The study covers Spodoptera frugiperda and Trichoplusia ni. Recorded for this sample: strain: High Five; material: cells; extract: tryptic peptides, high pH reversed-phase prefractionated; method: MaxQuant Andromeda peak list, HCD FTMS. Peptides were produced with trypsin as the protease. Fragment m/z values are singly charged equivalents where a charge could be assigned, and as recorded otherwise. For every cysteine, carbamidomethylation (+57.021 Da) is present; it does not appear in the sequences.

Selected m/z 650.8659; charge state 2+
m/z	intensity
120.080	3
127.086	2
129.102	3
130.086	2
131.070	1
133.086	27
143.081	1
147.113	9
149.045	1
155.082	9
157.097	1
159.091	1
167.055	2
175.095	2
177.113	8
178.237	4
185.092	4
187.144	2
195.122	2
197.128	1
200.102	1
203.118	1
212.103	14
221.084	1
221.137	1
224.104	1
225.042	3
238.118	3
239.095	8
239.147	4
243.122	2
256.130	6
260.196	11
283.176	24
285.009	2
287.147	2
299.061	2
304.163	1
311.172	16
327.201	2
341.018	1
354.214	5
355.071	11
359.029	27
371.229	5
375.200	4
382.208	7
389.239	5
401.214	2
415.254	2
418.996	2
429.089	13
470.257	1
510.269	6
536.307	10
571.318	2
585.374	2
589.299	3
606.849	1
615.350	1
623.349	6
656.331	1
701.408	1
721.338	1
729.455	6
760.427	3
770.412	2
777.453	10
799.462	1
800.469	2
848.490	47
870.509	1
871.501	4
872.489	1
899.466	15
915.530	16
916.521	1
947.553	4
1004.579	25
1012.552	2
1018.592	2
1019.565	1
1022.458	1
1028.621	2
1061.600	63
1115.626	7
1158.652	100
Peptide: AAPGGVAQLFEIK
Posterior probability: 99%
Modified residues: none
Elemental formula: C60H97N15O17
Monoisotopic mass: 1299.7187 Da
Precursor mass error: -1.1 ppm
Bond coverage: 11 of 12
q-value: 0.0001
Protein match: Enhancer of polycomb-like protein (LOC113504304, A0A7E5WPU8)
Protein positions: 1091-1103
Taxon: Trichoplusia ni
Observed mass: 1299.717 Da
Fragment annotation: 147.113 y1+; 260.196 y2+; 389.239 y3+; 536.307 y4+; 777.453 y6+; 848.490 y7+; 947.553 y8+; 1004.579 y9+; 1061.600 y10+; 1158.652 y11+; 615.350 y12++; 143.081 b2+; 129.102 y1-H2O+; 130.086 y1-NH3+; 371.229 y3-H2O+; 760.427 y6-NH3+; 571.318 y11-NH3++; 127.086 int. PG-CO; 155.082 int. PG; 157.097 int. GV; 200.102 int. AQ; 212.103 int. PGG; 311.172 int. PGGV; 382.208 int. PGGVA; 510.269 int. PGGVAQ; 120.080 immonium F